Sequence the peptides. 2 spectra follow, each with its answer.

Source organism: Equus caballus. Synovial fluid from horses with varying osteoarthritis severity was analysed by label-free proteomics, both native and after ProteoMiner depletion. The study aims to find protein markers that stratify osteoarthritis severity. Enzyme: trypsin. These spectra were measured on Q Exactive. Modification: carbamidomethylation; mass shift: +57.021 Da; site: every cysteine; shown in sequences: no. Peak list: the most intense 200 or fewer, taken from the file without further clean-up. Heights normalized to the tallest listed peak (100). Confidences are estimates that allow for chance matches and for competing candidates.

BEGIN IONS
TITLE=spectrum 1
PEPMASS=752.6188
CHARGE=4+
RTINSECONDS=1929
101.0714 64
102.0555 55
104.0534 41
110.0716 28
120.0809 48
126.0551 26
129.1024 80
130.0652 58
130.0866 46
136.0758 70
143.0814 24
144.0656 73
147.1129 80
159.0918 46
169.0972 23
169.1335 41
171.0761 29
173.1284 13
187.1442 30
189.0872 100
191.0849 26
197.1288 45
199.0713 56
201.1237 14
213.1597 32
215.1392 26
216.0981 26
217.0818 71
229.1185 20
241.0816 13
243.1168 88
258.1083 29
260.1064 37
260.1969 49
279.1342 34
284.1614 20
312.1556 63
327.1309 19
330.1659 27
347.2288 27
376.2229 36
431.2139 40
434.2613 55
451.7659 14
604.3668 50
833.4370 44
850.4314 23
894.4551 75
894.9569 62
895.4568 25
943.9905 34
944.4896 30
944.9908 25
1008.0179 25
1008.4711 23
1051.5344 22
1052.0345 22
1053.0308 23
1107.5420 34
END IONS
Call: DTLTSMQESQVAQQARDWVNDGLSSLK
P(correct): 0.99
Chemical formula: C125H203N37O47S
Explained intensity: 67%
Cleavages seen: 13 of 26
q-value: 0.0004
Organism: Equus caballus
Fragment ions: 101.0714 imm. Q; 102.0555 imm. E; 104.0534 imm. M; 129.1024 y1-H2O; 130.0866 y1-NH3; 147.1129 y1; 159.0918 imm. W; 173.1284 LS-CO internal; 187.1442 TL-CO internal; 189.0872 a2; 197.1288 TL-H2O internal; 199.0713 b2-H2O; 201.1237 LS internal; 215.1392 TL internal; 216.0981 SQ internal; 217.0818 b2; 258.1083 QE internal; 260.1064 MQ internal; 260.1969 y2; 312.1556 b3-H2O; 330.1659 b3; 347.2288 y3; 431.2139 b4; 434.2613 y4; 604.3668 y6; 833.4370 y8; 850.4314 y15-NH3++; 894.4551 y16++; 894.9569 y16++ M+1; 895.4568 y16++ M+2; 943.9905 y17++; 944.4896 y17++ M+1; 944.9908 y17++ M+2; 1008.0179 y18++; 1051.5344 y19++; 1052.0345 y19++ M+1; 1107.5420 y20-NH3++

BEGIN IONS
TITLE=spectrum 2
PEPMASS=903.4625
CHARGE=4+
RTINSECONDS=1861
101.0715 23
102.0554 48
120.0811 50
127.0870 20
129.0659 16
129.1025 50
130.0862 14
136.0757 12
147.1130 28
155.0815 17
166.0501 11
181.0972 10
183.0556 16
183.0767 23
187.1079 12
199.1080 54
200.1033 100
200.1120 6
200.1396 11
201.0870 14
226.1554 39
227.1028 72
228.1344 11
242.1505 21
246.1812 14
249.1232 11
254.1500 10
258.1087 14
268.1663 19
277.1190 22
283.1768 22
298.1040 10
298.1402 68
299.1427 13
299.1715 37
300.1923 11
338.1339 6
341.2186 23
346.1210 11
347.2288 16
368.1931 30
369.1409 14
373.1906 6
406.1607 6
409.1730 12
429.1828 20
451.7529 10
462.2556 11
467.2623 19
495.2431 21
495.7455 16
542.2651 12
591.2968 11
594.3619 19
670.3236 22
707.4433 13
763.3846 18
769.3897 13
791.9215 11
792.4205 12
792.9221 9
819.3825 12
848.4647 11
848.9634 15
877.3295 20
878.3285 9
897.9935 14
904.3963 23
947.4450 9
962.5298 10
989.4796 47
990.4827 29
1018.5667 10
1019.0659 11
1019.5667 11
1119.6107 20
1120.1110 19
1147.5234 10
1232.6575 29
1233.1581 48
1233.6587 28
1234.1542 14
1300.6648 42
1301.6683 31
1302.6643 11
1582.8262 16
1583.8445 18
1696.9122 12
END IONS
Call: AQVSVFEEGAEPEAMLQVLGPKPTLPEATEDTVK
P(correct): 0.99
Chemical formula: C159H256N38O55S
Explained intensity: 67%
Cleavages seen: 17 of 33
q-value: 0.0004
Organism: Equus caballus
Fragment ions: 101.0715 imm. Q; 102.0554 imm. E; 120.0811 imm. F; 129.1025 y1-H2O; 130.0862 y1-NH3; 147.1130 y1; 183.0767 b2-NH3; 200.1033 b2; 246.1812 y2; 258.1087 EGA internal; 268.1663 LGP internal; 283.1768 GPK internal; 298.1402 AEP internal; 299.1427 AEP internal M+1; 299.1715 b3; 341.2186 LQV internal; 347.2288 y3; 368.1931 b4-H2O; 373.1906 y7-H2O++; 406.1607 FEE internal; 429.1828 PEAM internal; 462.2556 y4; 467.2623 b5-H2O; 495.2431 y9++; 495.7455 y9++ M+1; 542.2651 PEAML internal; 591.2968 y5; 670.3236 PEAMLQ internal; 763.3846 y7; 791.9215 y15++; 792.4205 y15++ M+1; 792.9221 y15++ M+2; 848.4647 y16++; 848.9634 y16++ M+1; 897.9935 y17++; 947.4450 b9; 989.4796 y9; 990.4827 y9 M+1; 1018.5667 y19++; 1019.0659 y19++ M+1; 1019.5667 y19++ M+2; 1119.6107 y21++; 1120.1110 y21++ M+1; 1147.5234 b11; 1232.6575 y23++; 1233.1581 y23++ M+1; 1233.6587 y23++ M+2; 1234.1542 y23++ M+3; 1300.6648 y12; 1301.6683 y12 M+1; 1302.6643 y12 M+2; 1582.8262 y15